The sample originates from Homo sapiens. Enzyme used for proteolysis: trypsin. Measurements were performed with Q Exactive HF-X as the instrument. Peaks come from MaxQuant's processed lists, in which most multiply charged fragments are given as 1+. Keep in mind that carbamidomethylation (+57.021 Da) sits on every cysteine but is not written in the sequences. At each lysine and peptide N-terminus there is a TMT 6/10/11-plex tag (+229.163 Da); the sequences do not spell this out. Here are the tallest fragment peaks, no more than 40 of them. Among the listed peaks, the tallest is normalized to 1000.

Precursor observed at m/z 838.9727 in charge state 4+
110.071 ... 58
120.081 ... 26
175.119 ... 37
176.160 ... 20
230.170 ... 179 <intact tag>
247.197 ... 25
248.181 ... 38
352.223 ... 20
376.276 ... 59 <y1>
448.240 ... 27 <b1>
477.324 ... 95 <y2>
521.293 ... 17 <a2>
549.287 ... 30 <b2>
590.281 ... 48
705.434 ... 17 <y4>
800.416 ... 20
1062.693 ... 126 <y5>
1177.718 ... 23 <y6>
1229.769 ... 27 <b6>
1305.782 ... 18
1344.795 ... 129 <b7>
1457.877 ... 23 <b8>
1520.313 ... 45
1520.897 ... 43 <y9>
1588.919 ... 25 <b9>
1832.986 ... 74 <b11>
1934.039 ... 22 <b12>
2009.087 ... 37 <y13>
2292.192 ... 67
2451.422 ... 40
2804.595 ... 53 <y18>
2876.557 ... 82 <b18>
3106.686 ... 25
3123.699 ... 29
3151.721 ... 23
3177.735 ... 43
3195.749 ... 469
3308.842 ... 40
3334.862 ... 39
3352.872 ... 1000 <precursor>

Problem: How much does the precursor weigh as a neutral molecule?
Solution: Evaluating 4 × (m/z − 1.00728) gives 3351.862 Da.

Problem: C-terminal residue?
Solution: Lysine, K.

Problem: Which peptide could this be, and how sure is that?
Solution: W(+31.99)TPIIKDIMEDTIEDKLDTK - 0.90

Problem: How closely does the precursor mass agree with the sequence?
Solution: The error is -1.2 ppm, given a calculated m/z of 838.9737.